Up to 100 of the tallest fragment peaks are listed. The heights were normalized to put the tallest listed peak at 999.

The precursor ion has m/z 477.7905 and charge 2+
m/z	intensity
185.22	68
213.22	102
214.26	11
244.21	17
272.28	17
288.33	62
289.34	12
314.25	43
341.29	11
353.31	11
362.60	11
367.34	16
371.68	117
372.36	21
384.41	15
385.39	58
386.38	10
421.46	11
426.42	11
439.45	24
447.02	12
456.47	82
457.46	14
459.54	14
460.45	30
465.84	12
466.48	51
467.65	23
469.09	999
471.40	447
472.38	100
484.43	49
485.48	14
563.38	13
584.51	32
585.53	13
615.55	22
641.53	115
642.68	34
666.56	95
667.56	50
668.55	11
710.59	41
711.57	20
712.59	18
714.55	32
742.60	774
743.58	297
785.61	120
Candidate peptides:
1) LVTGLPAGAR [99%]
Mods: none
Chemical formula: C42H75N13O12
Monoisotopic mass: 953.5658 Da
Explained intensity: 80%
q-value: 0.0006
Measured neutral mass: 953.566 Da
Interpreted peaks: 471.40 (y5), 584.51 (y6), 641.53 (y7), 742.60 (y8), 371.68 (y8 2+), 213.22 (b2), 314.25 (b3), 484.43 (b5), 466.48 (b5-H2O), 185.22 (a2), 456.47 (a5), 469.09 (precursor-H2O 2+), 472.38 (y5 13C), 485.48 (b5 13C), 585.53 (y6 13C), 642.68 (y7 13C), 743.58 (y8 13C)

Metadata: The sample originates from Selaginella moellendorffii. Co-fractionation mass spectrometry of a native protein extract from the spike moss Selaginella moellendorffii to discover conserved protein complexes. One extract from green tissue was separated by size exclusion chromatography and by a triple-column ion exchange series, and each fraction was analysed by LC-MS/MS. Sample details: run type: fraction series; material: green tissue; extract: native protein extract, size exclusion chromatography; fraction: SEC fraction 23. For digestion, trypsin was used. Instrument used: Orbitrap Fusion Lumos. The fragment scans are low resolution (about ±0.5 m/z).